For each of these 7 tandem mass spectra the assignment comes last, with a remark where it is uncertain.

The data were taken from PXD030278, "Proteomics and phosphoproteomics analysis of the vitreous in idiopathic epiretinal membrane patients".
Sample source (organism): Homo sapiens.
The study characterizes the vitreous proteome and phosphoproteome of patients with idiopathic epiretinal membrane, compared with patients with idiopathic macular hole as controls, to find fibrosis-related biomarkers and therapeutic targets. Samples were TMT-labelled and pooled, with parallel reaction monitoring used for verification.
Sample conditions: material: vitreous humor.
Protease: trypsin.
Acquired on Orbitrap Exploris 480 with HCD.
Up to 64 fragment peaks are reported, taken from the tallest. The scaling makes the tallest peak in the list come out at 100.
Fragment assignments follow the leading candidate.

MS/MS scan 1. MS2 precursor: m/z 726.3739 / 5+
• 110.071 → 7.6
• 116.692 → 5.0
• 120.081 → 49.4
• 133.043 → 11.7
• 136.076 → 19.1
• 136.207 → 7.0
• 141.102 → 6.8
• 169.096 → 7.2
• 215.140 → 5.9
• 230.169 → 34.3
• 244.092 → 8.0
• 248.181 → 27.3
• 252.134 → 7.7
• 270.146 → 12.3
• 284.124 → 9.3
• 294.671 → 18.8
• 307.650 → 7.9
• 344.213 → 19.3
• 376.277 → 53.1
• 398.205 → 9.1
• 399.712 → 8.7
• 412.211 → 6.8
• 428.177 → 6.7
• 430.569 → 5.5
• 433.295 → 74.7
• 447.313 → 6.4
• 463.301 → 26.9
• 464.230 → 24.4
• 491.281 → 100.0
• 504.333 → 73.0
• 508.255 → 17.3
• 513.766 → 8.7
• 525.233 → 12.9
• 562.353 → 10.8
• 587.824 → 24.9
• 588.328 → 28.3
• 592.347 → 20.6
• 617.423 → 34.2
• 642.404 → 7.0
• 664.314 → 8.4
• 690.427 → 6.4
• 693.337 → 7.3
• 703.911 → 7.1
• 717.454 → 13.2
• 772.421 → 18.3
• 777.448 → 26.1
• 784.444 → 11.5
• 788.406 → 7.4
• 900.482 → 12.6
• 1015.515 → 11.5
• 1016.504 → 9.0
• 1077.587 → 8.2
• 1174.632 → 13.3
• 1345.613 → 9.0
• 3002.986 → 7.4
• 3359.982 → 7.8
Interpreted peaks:
m/z 376.28: y(1)
m/z 433.30: y(2)
m/z 504.33: y(3)
m/z 617.42: y(4)
m/z 777.45: y(5)
m/z 1077.59: y(8)
m/z 1174.63: y(9)
m/z 587.82: y(9)++
m/z 344.21: b(1)
m/z 491.28: b(2)
m/z 588.33: b(3)
m/z 772.42: b(5)
m/z 900.48: b(6)
m/z 1015.52: b(7)
m/z 1345.61: b(11)
m/z 141.10: PA-CO internal
m/z 169.10: PA internal
m/z 215.14: LT internal
m/z 244.09: QD internal
m/z 252.13: PAT-H2O internal
m/z 270.15: PAT internal
m/z 398.21: PATQ internal
m/z 428.18: PSQD internal
m/z 525.23: PPSQD internal
m/z 120.08: imm(F)
m/z 133.04: imm(C(cam))
m/z 136.08: imm(Y)
m/z 230.17: cleaved tag
Peptide matches: {"(tmt)-NFPPSQDASGDLYTTSSQLTLPATQC(cam)LAGK(tmt) picked at isotope +1": "highly likely"}
Monoisotopic mass: 3625.8340 Da

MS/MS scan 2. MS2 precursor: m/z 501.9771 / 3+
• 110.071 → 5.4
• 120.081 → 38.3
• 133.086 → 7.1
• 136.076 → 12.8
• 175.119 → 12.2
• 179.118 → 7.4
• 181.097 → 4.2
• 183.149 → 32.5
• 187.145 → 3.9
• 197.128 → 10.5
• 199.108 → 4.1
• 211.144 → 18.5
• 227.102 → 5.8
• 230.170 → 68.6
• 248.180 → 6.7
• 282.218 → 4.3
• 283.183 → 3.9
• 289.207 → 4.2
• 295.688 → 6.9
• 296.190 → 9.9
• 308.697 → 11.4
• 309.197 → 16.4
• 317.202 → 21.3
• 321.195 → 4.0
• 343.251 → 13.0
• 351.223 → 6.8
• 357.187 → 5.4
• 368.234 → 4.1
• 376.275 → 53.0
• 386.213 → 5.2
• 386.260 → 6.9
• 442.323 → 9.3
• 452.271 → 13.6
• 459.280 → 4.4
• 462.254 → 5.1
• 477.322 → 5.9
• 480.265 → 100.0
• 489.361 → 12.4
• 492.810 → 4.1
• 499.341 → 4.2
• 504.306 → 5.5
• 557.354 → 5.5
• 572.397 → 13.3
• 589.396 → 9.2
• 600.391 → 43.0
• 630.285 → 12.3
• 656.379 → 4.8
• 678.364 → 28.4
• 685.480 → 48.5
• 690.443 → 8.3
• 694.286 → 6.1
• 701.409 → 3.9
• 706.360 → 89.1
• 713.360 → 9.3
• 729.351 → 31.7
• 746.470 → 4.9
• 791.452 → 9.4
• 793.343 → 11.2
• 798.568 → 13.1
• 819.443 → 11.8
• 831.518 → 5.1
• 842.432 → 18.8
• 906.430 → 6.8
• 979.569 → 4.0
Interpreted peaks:
m/z 376.28: y(1)
m/z 489.36: y(2)
m/z 572.40: y(3)
m/z 685.48: y(4)
m/z 798.57: y(5)
m/z 317.20: b(1)
m/z 480.27: b(2)
m/z 706.36: b(4)
m/z 819.44: b(5)
m/z 462.25: b(2)-H2O
m/z 289.21: a(1)
m/z 452.27: a(2)
m/z 678.36: a(4)
m/z 791.45: a(5)
m/z 179.12: LT(-h2o)-H2O internal
m/z 197.13: LT(-h2o) internal
m/z 199.11: PE-CO internal
m/z 227.10: PE internal
m/z 136.08: imm(Y)
m/z 230.17: cleaved tag
Peptide matches: {"(tmt)-SYPEILT(-h2o)LK(tmt)": "highly likely"}
Monoisotopic mass: 1502.9114 Da

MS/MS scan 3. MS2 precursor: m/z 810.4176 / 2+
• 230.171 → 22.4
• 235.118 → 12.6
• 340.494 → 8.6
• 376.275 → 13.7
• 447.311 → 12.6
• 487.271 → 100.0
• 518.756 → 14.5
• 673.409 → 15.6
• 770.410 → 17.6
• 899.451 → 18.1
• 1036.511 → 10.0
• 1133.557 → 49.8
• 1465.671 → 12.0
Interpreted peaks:
m/z 376.28: y(1)
m/z 447.31: y(2)
m/z 770.41: y(4)
m/z 899.45: y(5)
m/z 1036.51: y(6)
m/z 518.76: y(6)++
m/z 1133.56: y(7)
m/z 487.27: b(3)
m/z 235.12: PH internal
m/z 230.17: cleaved tag
Peptide matches: {"(tmt)-AADPHEC(cam)YAK(tmt)": "almost certain"}
Monoisotopic mass: 1618.8179 Da

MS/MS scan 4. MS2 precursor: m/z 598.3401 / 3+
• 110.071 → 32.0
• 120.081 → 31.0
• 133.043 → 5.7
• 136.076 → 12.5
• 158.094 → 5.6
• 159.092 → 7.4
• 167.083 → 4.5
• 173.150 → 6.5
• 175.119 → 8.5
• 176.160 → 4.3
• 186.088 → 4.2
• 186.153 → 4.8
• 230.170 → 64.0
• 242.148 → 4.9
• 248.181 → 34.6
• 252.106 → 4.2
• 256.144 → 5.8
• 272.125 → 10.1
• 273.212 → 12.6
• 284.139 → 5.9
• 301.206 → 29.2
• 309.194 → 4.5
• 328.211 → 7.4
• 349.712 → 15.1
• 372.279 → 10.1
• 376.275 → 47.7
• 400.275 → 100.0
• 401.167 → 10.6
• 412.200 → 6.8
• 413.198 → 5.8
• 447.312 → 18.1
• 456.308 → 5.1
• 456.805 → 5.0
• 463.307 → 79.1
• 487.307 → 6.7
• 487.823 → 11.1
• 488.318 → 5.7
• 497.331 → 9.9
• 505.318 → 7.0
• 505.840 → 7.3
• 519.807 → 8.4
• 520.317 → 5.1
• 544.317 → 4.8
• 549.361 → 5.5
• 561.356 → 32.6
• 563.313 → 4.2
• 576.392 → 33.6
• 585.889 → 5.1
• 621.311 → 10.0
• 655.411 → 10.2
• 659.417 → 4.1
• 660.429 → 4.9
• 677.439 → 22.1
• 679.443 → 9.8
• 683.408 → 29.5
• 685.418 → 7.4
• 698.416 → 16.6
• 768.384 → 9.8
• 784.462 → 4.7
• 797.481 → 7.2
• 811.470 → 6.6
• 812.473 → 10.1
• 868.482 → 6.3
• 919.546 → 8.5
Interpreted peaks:
m/z 376.28: y(1)
m/z 463.31: y(2)
m/z 576.39: y(3)
m/z 677.44: y(4)
m/z 301.21: b(1)
m/z 400.28: b(2)
m/z 497.33: b(3)
m/z 683.41: b(4)
m/z 811.47: b(5)
m/z 868.48: b(6)
m/z 273.21: a(1)
m/z 372.28: a(2)
m/z 655.41: a(4)
m/z 158.09: QG-CO internal
m/z 186.09: QG internal
m/z 256.14: PW-CO internal
m/z 284.14: PW internal
m/z 412.20: PWQ internal
m/z 159.09: imm(W)
m/z 230.17: cleaved tag
Peptide matches: {"(tmt)-AVPWQGTM(ox)TLSK(tmt)": "almost certain"}
Monoisotopic mass: 1791.9959 Da

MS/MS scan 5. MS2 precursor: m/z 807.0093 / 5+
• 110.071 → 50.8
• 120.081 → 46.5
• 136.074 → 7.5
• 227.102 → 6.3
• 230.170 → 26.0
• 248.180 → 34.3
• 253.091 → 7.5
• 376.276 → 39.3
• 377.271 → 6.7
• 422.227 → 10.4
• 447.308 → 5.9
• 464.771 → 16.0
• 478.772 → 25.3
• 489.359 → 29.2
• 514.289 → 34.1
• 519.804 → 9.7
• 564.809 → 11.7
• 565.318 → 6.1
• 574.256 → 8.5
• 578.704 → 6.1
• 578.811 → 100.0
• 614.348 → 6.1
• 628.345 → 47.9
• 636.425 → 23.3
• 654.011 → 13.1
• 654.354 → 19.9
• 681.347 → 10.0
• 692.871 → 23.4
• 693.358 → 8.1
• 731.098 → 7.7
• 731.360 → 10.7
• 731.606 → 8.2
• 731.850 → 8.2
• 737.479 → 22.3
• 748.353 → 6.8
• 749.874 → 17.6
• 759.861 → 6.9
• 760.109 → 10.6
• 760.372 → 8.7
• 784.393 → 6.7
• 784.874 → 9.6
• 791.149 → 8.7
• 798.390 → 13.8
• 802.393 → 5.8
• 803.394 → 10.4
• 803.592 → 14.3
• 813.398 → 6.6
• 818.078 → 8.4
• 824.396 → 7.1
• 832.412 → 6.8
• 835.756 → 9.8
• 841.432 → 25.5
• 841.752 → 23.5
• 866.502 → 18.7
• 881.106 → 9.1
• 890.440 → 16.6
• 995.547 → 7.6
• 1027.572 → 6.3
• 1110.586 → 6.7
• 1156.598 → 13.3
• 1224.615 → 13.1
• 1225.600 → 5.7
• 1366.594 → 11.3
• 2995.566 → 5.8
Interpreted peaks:
m/z 376.28: y(1)
m/z 489.36: y(2)
m/z 636.43: y(3)
m/z 737.48: y(4)
m/z 866.50: y(5)
m/z 995.55: y(6)
m/z 1224.62: y(8)
m/z 681.35: y(9)++
m/z 574.26: b(3)
m/z 654.01: b(15)+++
m/z 841.43: b(20)+++
m/z 890.44: b(21)+++
m/z 832.41: y(12)-NH3++
m/z 803.39: precursor-NH3^5
m/z 110.07: imm(H)
m/z 120.08: imm(F)
m/z 230.17: cleaved tag
m/z 803.59: precursor-NH3^5 isotope
Peptide matches: {"(tmt)-DDNPNLPRLVRPEVDVMC(cam)TAFHDNEETFLK(tmt) picked at isotope +1": "more likely than not", "(tmt)-DDNPNLPRLVRPEVDVMC(cam)TAFHDN(deam)EETFLK(tmt)": "less likely"}
The extra dalton could be deamidation or an isotope peak.

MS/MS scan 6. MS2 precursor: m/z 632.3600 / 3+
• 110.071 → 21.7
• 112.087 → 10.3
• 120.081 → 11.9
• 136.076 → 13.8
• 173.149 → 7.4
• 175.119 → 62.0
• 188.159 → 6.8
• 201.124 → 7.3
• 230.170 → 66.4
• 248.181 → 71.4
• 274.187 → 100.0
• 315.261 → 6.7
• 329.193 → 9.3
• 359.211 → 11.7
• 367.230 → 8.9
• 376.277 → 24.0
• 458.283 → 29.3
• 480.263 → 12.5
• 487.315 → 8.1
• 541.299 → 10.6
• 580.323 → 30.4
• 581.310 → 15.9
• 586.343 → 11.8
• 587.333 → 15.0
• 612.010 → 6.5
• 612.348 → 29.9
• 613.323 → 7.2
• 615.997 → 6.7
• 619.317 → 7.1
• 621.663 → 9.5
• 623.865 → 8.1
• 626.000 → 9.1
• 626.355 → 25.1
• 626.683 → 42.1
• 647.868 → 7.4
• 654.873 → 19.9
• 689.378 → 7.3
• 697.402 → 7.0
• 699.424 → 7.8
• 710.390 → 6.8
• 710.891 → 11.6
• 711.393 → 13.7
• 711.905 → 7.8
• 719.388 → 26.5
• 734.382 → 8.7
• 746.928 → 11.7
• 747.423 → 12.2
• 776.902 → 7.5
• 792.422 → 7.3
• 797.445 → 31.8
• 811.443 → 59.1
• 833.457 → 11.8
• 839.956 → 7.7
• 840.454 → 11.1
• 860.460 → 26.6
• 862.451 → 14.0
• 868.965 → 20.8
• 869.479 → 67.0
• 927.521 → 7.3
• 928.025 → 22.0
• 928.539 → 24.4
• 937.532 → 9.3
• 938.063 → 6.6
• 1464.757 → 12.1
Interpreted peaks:
m/z 175.12: y(1)
m/z 274.19: y(2)
m/z 654.87: y(9)++
m/z 719.39: y(10)++
m/z 776.90: y(11)++
m/z 458.28: b(2)
m/z 587.33: b(3)
m/z 711.39: b(8)++
m/z 746.93: b(9)++
m/z 811.44: b(10)++
m/z 710.39: y(10)-H2O++
m/z 710.89: y(10)-NH3++
m/z 315.26: a(1)
m/z 626.36: precursor-H2O+++
m/z 626.68: precursor-NH3+++
m/z 112.09: imm(R-NH3)
m/z 230.17: cleaved tag
m/z 747.42: b(9)++ isotope
Peptide matches: {"(tmt)-LDEVK(tmt)EQVAEVR + a sodium ion in place of a proton (+21.982 Da) (site open)": "highly likely"}

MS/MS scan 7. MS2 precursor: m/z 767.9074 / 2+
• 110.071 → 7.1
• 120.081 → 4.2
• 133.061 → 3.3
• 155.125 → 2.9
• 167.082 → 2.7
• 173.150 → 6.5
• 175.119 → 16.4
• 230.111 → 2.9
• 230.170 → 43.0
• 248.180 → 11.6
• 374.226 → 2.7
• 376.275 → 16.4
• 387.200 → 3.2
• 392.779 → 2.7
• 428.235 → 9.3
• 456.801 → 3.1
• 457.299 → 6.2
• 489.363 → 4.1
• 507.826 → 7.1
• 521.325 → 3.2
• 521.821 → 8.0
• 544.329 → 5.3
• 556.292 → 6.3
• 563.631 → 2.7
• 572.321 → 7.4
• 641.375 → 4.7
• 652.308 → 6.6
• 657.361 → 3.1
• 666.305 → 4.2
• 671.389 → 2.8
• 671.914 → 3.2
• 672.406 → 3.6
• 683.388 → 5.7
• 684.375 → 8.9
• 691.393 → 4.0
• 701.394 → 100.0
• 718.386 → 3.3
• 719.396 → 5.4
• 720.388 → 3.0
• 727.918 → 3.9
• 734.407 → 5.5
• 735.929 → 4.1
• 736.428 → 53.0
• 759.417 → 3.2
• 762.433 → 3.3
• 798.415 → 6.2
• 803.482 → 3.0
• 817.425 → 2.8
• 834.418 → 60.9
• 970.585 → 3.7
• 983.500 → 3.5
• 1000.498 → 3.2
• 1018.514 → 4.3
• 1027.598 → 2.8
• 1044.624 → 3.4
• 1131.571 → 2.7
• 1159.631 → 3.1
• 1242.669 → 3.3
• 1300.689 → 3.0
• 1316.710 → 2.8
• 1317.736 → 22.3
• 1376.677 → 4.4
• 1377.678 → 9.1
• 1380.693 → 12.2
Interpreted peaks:
m/z 175.12: y(1)
m/z 701.39: y(6)
m/z 572.32: b(2)
m/z 719.40: b(3)
m/z 834.42: b(4)
m/z 1018.51: b(6)
m/z 1131.57: b(7)
m/z 387.20: y(3)-NH3
m/z 683.39: y(6)-H2O
m/z 684.38: y(6)-NH3
m/z 798.42: y(7)-H2O
m/z 1000.50: b(6)-H2O
m/z 544.33: a(2)
m/z 691.39: a(3)
m/z 230.11: TQ internal
m/z 120.08: imm(F)
m/z 230.17: cleaved tag
Peptide matches: {"(tmt)-NK(succ)FDPSLTQR": "highly likely"}
Monoisotopic mass: 1533.7990 Da